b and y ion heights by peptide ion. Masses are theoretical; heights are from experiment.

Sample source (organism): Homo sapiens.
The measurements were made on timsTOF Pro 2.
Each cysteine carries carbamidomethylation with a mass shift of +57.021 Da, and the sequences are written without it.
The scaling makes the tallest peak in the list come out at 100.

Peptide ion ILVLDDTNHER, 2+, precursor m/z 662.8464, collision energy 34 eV
227.175 15 b(2)
304.162 14 y(2)
326.244 11 b(3)
439.328 3 b(4)
441.220 15 y(3)
554.355 12 b(5)
555.263 5 y(4)
656.311 31 y(5)
669.382 8 b(6)
770.429 4 b(7)
771.338 42 y(6)
884.472 4 b(8)
886.365 53 y(7)
999.449 100 y(8)
1021.531 7 b(9)
1098.517 49 y(9)
1150.574 7 b(10)
1211.601 20 y(10)

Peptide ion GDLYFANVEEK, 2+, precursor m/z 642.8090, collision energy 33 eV
276.155 14 y(2)
286.140 25 b(3)
405.198 16 y(3)
449.203 16 b(4)
504.266 11 y(4)
596.271 17 b(5)
618.309 20 y(5)
667.309 14 b(6)
689.346 100 y(6)
781.352 11 b(7)
836.415 87 y(7)
880.420 8 b(8)
999.478 49 y(8)
1009.463 3 b(9)
1112.562 10 y(9)

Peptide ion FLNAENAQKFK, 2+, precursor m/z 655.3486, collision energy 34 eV
261.160 41 b(2)
294.181 100 y(2)
375.203 39 b(3)
422.276 18 y(3)
446.240 19 b(4)
550.335 57 y(4)
575.282 9 b(5)
621.372 59 y(5)
735.415 47 y(6)
760.362 51 b(7)
864.457 43 y(7)
888.421 18 b(8)
935.495 51 y(8)
1016.516 22 b(9)
1049.537 76 y(9)
1162.621 28 y(10)

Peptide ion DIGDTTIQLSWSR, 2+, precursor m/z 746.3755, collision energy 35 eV
229.118 39 b(2)
262.151 42 y(2)
286.140 53 b(3)
401.167 52 b(4)
448.230 62 y(3)
502.214 20 b(5)
535.262 54 y(4)
603.262 45 b(6)
648.346 70 y(5)
716.346 38 b(7)
776.405 100 y(6)
844.405 80 b(8)
889.489 80 y(7)
957.489 36 b(9)
990.537 77 y(8)
1091.584 41 y(9)
1206.611 41 y(10)
1263.633 42 y(11)

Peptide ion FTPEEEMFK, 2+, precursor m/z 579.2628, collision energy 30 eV
249.123 36 b(2)
294.181 34 y(2)
554.264 18 y(4)
683.307 37 y(5)
812.349 70 y(6)
909.402 100 y(7)
1010.450 40 y(8)

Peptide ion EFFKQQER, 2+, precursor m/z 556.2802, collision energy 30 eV
277.118 65 b(2)
304.162 22 y(2)
424.187 42 b(3)
432.220 36 y(3)
552.282 38 b(4)
560.279 100 y(4)
680.340 16 b(5)
688.374 59 y(5)
808.399 24 b(6)
835.442 94 y(6)
937.441 22 b(7)
982.510 5 y(7)

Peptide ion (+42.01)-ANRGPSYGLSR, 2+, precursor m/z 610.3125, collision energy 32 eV
228.098 100 b(2)
384.199 96 b(3)
432.257 82 y(4)
441.220 31 b(4)
538.273 77 b(5)
595.320 47 y(5)
625.305 69 b(6)
682.352 34 y(6)
779.405 81 y(7)
788.369 36 b(7)
836.426 73 y(8)
845.390 89 b(8)
958.474 58 b(9)
1045.506 54 b(10)

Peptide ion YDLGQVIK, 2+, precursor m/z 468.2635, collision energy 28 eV
260.197 33 y(2)
279.098 51 b(2)
449.203 30 b(4)
487.324 66 y(4)
544.345 91 y(5)
657.429 100 y(6)
676.330 40 b(6)
772.456 48 y(7)
789.414 21 b(7)